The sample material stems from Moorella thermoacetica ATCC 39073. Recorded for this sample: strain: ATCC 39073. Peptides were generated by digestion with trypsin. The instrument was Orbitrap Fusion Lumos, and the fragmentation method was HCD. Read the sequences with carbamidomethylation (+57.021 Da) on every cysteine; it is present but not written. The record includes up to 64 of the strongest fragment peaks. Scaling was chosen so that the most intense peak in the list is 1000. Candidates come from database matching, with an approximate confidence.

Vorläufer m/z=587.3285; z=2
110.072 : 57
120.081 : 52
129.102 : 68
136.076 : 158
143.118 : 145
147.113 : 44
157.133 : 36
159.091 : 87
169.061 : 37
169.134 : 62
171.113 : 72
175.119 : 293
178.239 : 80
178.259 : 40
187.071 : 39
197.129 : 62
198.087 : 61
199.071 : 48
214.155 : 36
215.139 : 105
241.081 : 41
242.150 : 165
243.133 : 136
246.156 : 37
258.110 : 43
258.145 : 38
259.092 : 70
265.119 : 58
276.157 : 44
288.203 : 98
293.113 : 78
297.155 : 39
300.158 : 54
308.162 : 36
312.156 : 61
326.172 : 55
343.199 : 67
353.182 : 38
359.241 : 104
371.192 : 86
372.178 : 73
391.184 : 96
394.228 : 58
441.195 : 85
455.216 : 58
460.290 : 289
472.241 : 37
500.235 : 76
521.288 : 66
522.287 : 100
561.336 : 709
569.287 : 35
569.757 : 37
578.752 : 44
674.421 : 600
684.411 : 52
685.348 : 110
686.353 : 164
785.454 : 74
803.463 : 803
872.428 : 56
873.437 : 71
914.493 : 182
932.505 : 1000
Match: AGIEELTTAIR - firm
Modified residues: none
Precursor mass error: +2.0 ppm
Backbone bonds with an ion: 8 of 10
Protein match: Stage 0 sporulation protein A homolog (Moth_0023, Q2RMH6)
Position in protein: 108-118
Organism: Moorella thermoacetica
Observed mass: 1172.642 Da
Order not fixed by the main ion series: A1-I3
Explained peaks: 143.118 is int GI-28, 171.113 is int GI, 175.119 is y1, 197.129 is int LT-18, 214.155 is a3, 215.139 is int LT, 241.081 is int EE-18, 242.150 is b3, 243.133 is int IE, 259.092 is int EE, 288.203 is y2, 300.158 is int GIE, 343.199 is a4, 353.182 is b4-18, 359.241 is y3, 371.192 is b4, 372.178 is int IEE, 460.290 is y4, 472.241 is a5, 500.235 is b5, 561.336 is y5, 674.421 is y6, 785.454 is y7-18, 803.463 is y7, 914.493 is y8-18, 932.505 is y8